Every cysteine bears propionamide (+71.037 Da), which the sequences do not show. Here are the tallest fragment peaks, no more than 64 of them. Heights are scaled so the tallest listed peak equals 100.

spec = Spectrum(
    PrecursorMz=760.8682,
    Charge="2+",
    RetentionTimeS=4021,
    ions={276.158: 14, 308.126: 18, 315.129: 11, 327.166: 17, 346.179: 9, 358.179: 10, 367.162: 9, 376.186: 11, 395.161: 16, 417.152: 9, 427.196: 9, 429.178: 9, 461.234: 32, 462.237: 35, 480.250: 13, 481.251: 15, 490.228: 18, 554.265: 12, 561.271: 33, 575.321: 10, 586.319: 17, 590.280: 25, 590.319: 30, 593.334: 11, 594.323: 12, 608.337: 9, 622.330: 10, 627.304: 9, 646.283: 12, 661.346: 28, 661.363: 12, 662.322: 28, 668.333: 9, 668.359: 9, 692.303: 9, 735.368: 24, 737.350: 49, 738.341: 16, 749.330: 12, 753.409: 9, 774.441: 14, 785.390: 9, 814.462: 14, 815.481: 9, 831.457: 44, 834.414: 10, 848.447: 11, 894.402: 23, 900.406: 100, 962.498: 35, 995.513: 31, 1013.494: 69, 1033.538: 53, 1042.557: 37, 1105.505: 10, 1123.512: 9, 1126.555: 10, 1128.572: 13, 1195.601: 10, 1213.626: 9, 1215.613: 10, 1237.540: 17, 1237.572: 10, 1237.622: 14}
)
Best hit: SGYSLLYFEGQEK (prob. 99%)
Modified residues: none
Explained intensity: 31%
Backbone bonds with an ion: 8 of 12
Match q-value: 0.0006
Protein's organism: Homo sapiens
Residues whose order the peaks leave open: S1-Y3, G10-Q11, E12-K13
Assigned peaks: 276.158 (y2); 461.234 (y4); 590.280 (y5); 737.350 (y6); 900.406 (y7); 1013.494 (y8); 1213.626 (y10); 308.126 (b3); 395.161 (b4); 1195.601 (y10-H2O); 490.228 (b5-H2O); 367.162 (a4); 315.129 (internal EGQ)

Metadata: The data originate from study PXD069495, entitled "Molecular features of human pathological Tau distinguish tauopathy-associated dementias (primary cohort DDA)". The sample is from Homo sapiens. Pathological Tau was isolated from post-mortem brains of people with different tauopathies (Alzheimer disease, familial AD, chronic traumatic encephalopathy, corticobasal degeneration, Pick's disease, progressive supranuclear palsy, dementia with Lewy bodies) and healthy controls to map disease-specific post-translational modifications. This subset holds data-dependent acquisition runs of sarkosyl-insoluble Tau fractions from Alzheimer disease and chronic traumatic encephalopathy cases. Experimental condition: material: cerebral cortex; clinical group: Alzheimer disease; extract: sarkosyl-insoluble fraction. Digestion of the proteins employed trypsin. Acquisition instrument: timsTOF Pro.